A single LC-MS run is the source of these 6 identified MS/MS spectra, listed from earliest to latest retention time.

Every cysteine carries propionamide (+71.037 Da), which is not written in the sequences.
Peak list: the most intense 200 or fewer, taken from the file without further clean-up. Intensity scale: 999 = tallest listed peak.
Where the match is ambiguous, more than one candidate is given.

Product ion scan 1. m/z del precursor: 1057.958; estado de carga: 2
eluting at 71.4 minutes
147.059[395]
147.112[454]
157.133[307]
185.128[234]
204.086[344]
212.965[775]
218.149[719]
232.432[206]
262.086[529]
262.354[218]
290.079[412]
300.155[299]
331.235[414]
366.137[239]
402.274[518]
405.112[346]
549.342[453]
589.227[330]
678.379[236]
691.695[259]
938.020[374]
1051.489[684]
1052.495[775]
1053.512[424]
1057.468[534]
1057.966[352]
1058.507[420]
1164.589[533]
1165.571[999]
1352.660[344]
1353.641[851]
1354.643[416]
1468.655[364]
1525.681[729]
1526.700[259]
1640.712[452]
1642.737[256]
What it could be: {"LADCDGDGMLDEEEFALAK selected as M+2": 0.99}
Matched intensity: 38%
Protein's organism: Bos taurus
Order not fixed by the main ion series: L1-A2, C4-D5, G6-D7, G8-M9, D11-E13
Peak annotations: y1 147.112, y2 218.149, y3 331.235, y4 402.274, y5 549.342, y6 678.379, y9 1051.489, y10 1164.589, y12 1352.660, b2 185.128, b3 300.155, b5 589.227, a2 157.133, y9 13C 1052.495

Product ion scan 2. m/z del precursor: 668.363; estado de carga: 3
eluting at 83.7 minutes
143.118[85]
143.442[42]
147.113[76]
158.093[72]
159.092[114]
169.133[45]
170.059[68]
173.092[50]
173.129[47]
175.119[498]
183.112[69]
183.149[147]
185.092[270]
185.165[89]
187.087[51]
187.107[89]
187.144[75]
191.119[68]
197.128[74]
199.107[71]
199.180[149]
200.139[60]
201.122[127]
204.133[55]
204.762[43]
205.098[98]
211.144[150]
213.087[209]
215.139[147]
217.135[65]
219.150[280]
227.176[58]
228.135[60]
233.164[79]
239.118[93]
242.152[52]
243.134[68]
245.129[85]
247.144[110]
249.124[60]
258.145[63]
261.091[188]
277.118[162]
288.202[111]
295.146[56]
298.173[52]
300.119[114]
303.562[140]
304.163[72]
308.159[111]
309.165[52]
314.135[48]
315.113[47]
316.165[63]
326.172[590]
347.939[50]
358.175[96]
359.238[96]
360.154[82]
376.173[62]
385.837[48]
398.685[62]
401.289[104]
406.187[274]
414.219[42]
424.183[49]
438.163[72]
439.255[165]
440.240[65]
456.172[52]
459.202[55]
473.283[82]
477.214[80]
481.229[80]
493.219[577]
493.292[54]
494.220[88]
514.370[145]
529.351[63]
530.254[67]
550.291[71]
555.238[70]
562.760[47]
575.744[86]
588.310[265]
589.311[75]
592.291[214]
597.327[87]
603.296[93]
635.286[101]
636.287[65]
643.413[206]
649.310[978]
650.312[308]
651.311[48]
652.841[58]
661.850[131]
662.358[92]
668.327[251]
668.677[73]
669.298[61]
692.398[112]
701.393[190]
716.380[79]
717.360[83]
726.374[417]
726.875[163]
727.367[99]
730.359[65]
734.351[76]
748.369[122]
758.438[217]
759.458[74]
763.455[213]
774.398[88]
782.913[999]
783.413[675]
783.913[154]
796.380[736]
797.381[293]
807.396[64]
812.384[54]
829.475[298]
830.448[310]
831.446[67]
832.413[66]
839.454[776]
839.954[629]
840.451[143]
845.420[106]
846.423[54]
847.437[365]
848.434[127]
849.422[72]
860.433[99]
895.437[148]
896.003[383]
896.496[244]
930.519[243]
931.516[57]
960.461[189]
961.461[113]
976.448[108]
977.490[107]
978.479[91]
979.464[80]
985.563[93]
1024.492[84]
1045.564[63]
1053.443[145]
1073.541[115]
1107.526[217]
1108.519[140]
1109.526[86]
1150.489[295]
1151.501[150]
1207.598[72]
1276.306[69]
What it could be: {"DPLLLEEQLTADEILIR with a sodium ion in place of a proton (+21.982 Da) (unlocalised)": 0.90}
Protein's organism: Bos taurus
Peak annotations: y1 175.119, y2 288.202, y3 401.289, y4 514.370, y5 643.413, y6 758.438, y7 829.475, y8 930.519, y11^2 661.850, y12^2 726.374, y13^2 782.913, y14^2 839.454, y15^2 896.003, b2 213.087, b3 326.172, b4 439.255, b7 832.413, b8 960.461, b9 1073.541, y1-NH3 158.093, y11-H2O^2 652.841, y12-H2O^2 717.360, y13-NH3^2 774.398, y14-H2O^2 830.448, b3-H2O 308.159, a2 185.092, a3 298.173, int. E[Cation:Na]QLT 494.220, b3-H2O 13C 309.165, y12^2 13C 726.875, y13^2 13C 783.413, y13^2 13C2 783.913, y14^2 13C 839.954, y14^2 13C2 840.451, y8 13C 931.516, b8 13C 961.461

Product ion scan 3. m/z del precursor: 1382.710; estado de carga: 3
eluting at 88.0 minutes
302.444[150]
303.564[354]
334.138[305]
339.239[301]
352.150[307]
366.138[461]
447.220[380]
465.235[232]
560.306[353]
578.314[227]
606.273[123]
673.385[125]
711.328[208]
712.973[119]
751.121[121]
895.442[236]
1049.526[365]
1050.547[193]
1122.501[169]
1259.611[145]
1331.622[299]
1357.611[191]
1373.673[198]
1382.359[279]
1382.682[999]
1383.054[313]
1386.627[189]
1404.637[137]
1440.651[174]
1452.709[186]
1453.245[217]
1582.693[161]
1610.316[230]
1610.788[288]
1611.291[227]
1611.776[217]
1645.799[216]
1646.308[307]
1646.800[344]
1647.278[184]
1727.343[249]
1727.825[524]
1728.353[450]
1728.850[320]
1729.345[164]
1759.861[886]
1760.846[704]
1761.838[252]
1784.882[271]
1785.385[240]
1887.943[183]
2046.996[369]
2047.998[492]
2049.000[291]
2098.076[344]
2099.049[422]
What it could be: {"SYTLLLYAWEGWHNAAGIPLKPLYQDFTALSNEAYK selected as M+2": 0.90}
Matched intensity: 45%
Protein's organism: Bos taurus
Order not fixed by the main ion series: S1-T3, W9-E10, G11-I18, P19-L20, P22-Y24, Q25-T28, A29-L30, S31-K36
Peak annotations: y6 711.328, y8 895.442, y12 1386.627, y15 1759.861, y16 1887.943, y18 2098.076, y18^2 1049.526, y26^2 1452.709, y28^2 1610.316, y29^2 1645.799, y30^2 1727.343, b3 352.150, b4 465.235, b5 578.314, b18 2046.996, b3-H2O 334.138, b4-H2O 447.220, b5-H2O 560.306, b6-H2O 673.385, int. PLK 339.239, y29^2 13C 1646.308, y29^2 13C2 1646.800, b18 13C 2047.998, b18 13C2 2049.000

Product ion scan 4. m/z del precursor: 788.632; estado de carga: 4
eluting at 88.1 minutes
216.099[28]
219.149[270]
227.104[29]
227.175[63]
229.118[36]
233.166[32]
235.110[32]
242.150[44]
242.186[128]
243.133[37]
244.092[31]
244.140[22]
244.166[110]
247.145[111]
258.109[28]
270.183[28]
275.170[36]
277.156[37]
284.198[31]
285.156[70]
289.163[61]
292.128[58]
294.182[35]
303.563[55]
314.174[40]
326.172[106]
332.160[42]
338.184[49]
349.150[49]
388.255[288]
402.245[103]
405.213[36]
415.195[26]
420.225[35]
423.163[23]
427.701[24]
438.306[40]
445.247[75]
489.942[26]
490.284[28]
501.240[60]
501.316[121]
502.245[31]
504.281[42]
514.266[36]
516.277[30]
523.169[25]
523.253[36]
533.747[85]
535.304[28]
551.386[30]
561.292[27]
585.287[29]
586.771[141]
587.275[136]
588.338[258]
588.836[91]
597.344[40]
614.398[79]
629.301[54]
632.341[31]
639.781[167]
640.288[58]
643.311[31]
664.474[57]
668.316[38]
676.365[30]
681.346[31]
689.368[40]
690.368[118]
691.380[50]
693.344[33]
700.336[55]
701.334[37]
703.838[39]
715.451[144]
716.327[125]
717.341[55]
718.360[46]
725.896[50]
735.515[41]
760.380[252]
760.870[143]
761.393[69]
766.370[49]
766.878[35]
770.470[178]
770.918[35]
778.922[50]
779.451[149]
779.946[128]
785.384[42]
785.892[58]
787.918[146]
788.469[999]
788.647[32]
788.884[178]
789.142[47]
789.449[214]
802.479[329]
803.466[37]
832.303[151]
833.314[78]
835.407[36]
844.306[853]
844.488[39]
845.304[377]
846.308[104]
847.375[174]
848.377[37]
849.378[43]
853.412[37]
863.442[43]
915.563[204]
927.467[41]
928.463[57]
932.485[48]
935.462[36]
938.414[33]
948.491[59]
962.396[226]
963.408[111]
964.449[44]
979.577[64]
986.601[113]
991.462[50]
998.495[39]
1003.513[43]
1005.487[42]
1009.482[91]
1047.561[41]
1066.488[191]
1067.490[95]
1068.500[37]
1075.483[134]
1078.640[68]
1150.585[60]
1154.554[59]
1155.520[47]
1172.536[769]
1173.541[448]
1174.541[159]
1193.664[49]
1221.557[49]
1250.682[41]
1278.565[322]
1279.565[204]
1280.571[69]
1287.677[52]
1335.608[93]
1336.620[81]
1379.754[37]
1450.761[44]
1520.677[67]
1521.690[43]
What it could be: {"FVPSFLSWYGAYLVNAYPLDMSQYYR selected as M+1": 0.85}
Matched intensity: 26%
Protein's organism: Bos taurus
Order not fixed by the main ion series: F1-V2, P3-L6, S7-V14, N15-A16, Y25-R26
Peak annotations: y2 338.184, y3 501.240, y4 629.301, y5 716.327, y6 847.375, y7 962.396, y8 1075.483, y9 1172.536, y9^2 586.771, y10 1335.608, y10^2 668.316, y12 1520.677, b2 247.145, b6 691.380, y9-NH3 1155.520, y20-H2O^2 1221.557, a2 219.149, int. VNA 285.156, int. YGA 292.128, int. PLD 326.172, int. PSF 332.160, int. NAY 349.150, int. GAYL 405.213, y3 13C 502.245, y9^2 13C 587.275, y6 13C 848.377, y7 13C 963.408, y9 13C 1173.541, y9 13C2 1174.541, y10 13C 1336.620, y12 13C 1521.690

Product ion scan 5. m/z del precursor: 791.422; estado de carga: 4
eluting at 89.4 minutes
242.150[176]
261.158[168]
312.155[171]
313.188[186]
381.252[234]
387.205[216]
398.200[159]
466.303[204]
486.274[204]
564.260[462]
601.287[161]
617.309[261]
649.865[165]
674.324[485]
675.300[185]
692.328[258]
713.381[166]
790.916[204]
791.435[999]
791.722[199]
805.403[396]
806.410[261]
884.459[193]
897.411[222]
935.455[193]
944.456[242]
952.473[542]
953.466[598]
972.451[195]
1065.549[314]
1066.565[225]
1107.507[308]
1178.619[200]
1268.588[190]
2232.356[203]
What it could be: {"IVCVMGPIDDSVASLVIAQLLFLQSESNK selected as M+2": 0.90}
Matched intensity: 51%
Protein's organism: Bos taurus
Order not fixed by the main ion series: I1-C3, P7-I8, D9-Q19, S25-S27, N28-K29
Peak annotations: y2 261.158, y5 564.260, y6 692.328, y7 805.403, y8 952.473, y9 1065.549, y10 1178.619, b3 387.205, b4 486.274, b5 617.309, b6 674.324, b8 884.459, y6-NH3 675.300, y8-NH3 935.455, p^4 790.916, int. QL 242.150, int. IAQ 313.188, y7 13C 806.410

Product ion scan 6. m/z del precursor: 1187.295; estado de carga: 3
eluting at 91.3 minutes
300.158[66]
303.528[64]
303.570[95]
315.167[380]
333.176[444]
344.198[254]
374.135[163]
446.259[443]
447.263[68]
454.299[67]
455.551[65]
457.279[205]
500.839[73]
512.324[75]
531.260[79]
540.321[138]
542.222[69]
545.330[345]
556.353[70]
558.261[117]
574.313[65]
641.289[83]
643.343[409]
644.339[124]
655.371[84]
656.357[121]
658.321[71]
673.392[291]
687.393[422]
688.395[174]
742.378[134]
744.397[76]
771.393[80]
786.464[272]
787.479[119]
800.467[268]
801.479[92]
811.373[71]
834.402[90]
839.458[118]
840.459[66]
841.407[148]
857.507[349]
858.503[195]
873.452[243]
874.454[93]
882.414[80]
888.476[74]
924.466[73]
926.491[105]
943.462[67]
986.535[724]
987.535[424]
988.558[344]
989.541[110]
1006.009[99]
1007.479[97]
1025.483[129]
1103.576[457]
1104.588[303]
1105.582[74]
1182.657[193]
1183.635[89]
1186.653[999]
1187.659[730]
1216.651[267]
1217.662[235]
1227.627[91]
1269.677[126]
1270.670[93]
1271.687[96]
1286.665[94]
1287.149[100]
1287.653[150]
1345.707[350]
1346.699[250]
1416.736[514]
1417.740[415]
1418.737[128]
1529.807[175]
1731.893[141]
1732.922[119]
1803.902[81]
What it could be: {"VMLPVFLGEPVSPEM[Oxidation]LATTLAELDMALQVLEGK selected as M+2": 0.95}
Matched intensity: 66%
Protein's organism: Bos taurus
Order not fixed by the main ion series: V1-L3, P4-V5, P10-V11, P13-A17, M25-A26, E31-K33
Peak annotations: y3 333.176, y4 446.259, y5 545.330, y6 673.392, y7 786.464, y9 988.558, y10 1103.576, y11 1216.651, y12 1345.707, y13 1416.736, y14 1529.807, y16 1731.893, y24^2 1286.665, b3 344.198, b5 540.321, b6 687.393, b7 800.467, b8 857.507, b9 986.535, b11 1182.657, b12 1269.677, y3-H2O 315.167, y6-H2O 655.371, y6-NH3 656.357, a5 512.324, int. PEM[Oxidation] 374.135, int. LQVL 454.299, int. LPVF 457.279, int. PEM[Oxidation]LA 558.261, int. PVFLGE 643.343, y4 13C 447.263, b6 13C 688.395, b8 13C 858.503, b9 13C 987.535, y10 13C 1104.588, y10 13C2 1105.582, y11 13C 1217.662, b12 13C 1270.670, y12 13C 1346.699, y13 13C 1417.740, y13 13C2 1418.737

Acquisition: Source species: Bos taurus. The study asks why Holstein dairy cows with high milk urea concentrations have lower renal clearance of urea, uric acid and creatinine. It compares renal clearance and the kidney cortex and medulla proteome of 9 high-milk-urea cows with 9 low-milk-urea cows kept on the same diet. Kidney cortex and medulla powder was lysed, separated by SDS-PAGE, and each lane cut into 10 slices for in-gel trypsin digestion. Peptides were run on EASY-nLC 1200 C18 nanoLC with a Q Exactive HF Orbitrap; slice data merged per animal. The sample: strain: German Holstein; material: kidney cortex and medulla; medium: total mixed ration, 15% crude protein. The proteins underwent trypsin digestion. Instrument for these spectra: Q Exactive HF.